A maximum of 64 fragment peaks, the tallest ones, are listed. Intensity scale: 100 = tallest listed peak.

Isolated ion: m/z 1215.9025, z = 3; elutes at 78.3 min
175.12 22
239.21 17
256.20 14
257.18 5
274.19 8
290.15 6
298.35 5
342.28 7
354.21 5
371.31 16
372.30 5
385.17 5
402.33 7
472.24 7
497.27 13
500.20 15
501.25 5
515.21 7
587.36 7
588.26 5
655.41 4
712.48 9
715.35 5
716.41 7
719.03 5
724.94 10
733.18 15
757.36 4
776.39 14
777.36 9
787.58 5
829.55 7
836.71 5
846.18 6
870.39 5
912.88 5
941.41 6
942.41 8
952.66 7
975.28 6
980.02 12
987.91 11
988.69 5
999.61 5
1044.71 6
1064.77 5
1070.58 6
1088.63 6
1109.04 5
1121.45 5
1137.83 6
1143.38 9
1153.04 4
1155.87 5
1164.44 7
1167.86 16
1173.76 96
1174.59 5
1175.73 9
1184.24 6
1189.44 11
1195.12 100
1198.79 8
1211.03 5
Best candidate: VRDEFETFFHRPQTLALGVC[Carbamidomethyl]NGC[Carbamidomethyl]QM[Oxidation]M[Oxidation]SNLR (good, 90%)
Modifications: carbamidomethylation on C20, carbamidomethylation on C23, oxidation on M25 and oxidation on M26; Chemical formula: C154H241N47O48S4; Calculated mass: 3644.6745 Da; Precursor error: +3.1 ppm; Explained intensity: 25%; Precursor neutral mass: 3644.686 Da; Residues whose order the peaks leave open: V1-R2, F5-E6, T7-R11, P12-L15, G18-S27, N28-L29
Explained peaks:
mz,ion
175.12,y1
402.33,y3
256.20,b2
371.31,b3
500.20,b4
776.39,b6
733.18,b11²⁺
952.66,b15²⁺
987.91,b16²⁺
1044.71,b17²⁺
239.21,b2-NH3
354.21,b3-NH3
372.30,b3+i
501.25,b4+i
777.36,b6+i

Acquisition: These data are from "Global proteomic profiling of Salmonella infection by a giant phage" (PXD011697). This one is from Salmonella phage SPN3US. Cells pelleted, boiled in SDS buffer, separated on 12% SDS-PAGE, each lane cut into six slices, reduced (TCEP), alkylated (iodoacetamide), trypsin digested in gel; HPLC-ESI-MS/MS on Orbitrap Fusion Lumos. The sample: material: cells; medium: M9CA medium with glucose. Enzymatic digestion was performed using trypsin. Measurements were performed with Orbitrap Fusion Lumos as the instrument. Low-resolution MS/MS; allow 0.5 m/z on fragment masses.